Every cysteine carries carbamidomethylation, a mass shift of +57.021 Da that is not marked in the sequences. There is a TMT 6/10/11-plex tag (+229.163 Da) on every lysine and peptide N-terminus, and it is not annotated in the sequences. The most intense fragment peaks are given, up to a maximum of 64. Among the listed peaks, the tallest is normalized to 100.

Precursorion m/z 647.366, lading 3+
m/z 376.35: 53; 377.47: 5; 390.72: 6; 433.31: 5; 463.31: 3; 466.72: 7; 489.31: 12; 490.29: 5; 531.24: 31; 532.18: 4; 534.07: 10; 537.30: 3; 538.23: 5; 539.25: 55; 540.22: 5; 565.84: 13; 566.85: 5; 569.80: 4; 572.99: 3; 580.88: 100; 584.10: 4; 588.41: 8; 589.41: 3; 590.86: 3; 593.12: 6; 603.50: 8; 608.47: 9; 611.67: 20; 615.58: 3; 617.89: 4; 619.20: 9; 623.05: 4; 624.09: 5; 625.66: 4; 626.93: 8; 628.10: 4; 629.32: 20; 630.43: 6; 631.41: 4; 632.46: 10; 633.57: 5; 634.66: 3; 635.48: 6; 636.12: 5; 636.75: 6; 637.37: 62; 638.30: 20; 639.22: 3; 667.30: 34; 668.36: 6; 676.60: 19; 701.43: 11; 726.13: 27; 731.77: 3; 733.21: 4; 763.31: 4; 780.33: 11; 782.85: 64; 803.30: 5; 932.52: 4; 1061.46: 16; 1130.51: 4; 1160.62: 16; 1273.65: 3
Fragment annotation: 376.35 = y1; 377.47 = y1 iso1; 466.72 = b6++; 531.24 = b7++; 539.25 = y2; 540.22 = y2 iso1; 580.88 = b8++; 637.37 = b9++; 667.30 = y3; 668.36 = y3 iso1; 701.43 = b10++; 780.33 = y4; 782.85 = b11++; 803.30 = b5; 932.52 = b6; 1061.46 = b7; 1160.62 = b8; 1273.65 = b9
Peptide call: MLSELEEVIQYK
How sure: 99%
PTMs: only the fixed ones | Elemental formula: C82[13C]8H148N16[15N]2O26S | Intensity explained: 60% | Backbone bonds with an ion: 7 of 11 | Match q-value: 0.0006 | From protein: Serine/threonine-protein kinase mTOR (Mtor, Q9JLN9) | Position in protein: 1595-1606 | Taxon: Mus musculus

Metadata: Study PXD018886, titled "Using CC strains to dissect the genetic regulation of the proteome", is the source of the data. Sample from Mus musculus. Recorded for this sample: material: liver; strain: Collaborative Cross inbred strains (mixed); mixed: 10 Collaborative Cross mice of both sexes plus pooled reference channel. Digest: trypsin. Measured on Orbitrap Fusion Lumos (CID). Low-resolution MS/MS; allow 0.5 m/z on fragment masses.